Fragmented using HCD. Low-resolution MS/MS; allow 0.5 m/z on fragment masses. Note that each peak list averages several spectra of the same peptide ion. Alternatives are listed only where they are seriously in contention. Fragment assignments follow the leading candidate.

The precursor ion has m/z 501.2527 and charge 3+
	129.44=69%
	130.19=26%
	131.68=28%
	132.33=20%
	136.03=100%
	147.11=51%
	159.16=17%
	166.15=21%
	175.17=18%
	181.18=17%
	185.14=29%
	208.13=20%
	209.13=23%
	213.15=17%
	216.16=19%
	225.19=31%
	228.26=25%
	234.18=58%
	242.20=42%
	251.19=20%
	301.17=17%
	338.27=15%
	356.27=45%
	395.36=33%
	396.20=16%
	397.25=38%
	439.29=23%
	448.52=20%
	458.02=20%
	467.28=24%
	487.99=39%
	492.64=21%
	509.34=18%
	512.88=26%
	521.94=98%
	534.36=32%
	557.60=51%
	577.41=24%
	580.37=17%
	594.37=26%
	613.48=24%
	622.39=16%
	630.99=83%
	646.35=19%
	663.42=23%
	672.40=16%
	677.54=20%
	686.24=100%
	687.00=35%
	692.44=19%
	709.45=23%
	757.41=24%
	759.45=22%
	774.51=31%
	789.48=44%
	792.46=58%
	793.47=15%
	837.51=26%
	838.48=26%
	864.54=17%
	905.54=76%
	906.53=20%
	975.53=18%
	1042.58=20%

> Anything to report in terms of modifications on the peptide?
No modification to report.

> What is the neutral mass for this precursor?
(m/z − 1.00728) × 3 = 1500.736 Da.

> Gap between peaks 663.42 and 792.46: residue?
Gap 129.04: glutamate (E), residue mass 129.04.

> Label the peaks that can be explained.
immonium Y	136.03
y1+	147.11
y2-H2O+	216.16
b2-NH3+	225.19
y2+	234.18
b2+	242.20
y3+	397.25
y8++	521.94
y4+	534.36
y9++	557.60
b5-NH3+	580.37
y10++	630.99
y5-NH3+	646.35
y5+	663.42
b6-H2O+	692.44
y6+	792.46
y6+ iso1	793.47
y7+	905.54
y7+ iso1	906.53
y8+	1042.58

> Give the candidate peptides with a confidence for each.
  LQFAHLEEHYSK (confident, 99%)

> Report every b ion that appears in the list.
b2.